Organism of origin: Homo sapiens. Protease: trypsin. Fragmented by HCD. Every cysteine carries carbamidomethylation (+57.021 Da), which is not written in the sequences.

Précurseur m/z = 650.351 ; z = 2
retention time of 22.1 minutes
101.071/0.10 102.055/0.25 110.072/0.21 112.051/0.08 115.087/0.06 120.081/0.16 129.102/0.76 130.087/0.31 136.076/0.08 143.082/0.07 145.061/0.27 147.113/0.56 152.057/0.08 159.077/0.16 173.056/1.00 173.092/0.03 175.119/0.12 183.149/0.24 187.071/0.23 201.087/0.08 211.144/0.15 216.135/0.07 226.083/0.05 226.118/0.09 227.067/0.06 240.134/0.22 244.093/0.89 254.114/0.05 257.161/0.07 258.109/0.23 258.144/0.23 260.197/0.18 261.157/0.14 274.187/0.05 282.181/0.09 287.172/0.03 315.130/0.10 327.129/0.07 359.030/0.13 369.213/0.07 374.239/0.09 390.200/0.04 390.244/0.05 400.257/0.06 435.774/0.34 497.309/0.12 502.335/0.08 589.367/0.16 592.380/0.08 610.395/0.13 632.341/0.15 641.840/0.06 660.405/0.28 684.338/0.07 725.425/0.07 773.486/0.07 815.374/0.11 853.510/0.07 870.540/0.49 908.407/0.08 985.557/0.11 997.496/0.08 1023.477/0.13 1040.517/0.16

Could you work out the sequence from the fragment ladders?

Charge 2+ and m/z 650.351 put the neutral mass of the precursor at 1298.687 Da.

From the C-terminus, the y series, with water plus one proton (19.018) as its origin:
y1 147.113: +128.095 = K
y2 261.157: +114.044 = N
y3 374.239: +113.082 = L/I
y4 502.335: +128.096 = K
y5 589.367: +87.032 = S
y6 660.405: +71.038 = A
y7 773.486: +113.081 = L/I
y8 870.540: +97.054 = P
Intact peptide (MH+) less the final y ion: 429.15 = unidentified residues

b ladder (N-terminus first), start = proton (1.007):
b ion 173.056: +172.049 = a gap that could be D + G
b ion 244.093: +71.037 = A
b ion 315.130: +71.037 = A

The complement of y 870.540 lies 115.03 from b 315.130: D

So far the sequence reads <172.049>AADPLASKLNK, with masses in place of the unread parts. Each L may be isoleucine.

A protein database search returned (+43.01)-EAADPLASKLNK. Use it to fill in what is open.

(+43.01)-E accounts for the 172.049 gap (calc. 172.048).
The whole peptide comes to 1298.683 Da, against 1298.687 measured.

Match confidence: 99%
Peaks accounted for: 102.055 (imm. E); 115.087 (internal-AA-28); 129.102 (y1-18); 130.087 (y1-17); 143.082 (internal-AA); 145.061 (a1); 147.113 (y1); 159.077 (internal-AS); 173.056 (b1); 183.149 (internal-PL-28); 187.071 (internal-AD); 211.144 (internal-PL); 216.135 (internal-SK); 226.083 (b2-18); 244.093 (b2); 258.109 (internal-AAD); 261.157 (y2); 282.181 (internal-PLA); 287.172 (internal-ASK); 315.130 (b3); 369.213 (internal-PLAS); 374.239 (y3); 400.257 (internal-LASK); 435.774 (y8^2); 497.309 (internal-PLASK); 502.335 (y4); 589.367 (y5); 610.395 (internal-PLASKL); 641.840 (precursor-17^2); 660.405 (y6); 773.486 (y7); 853.510 (y8-17); 870.540 (y8)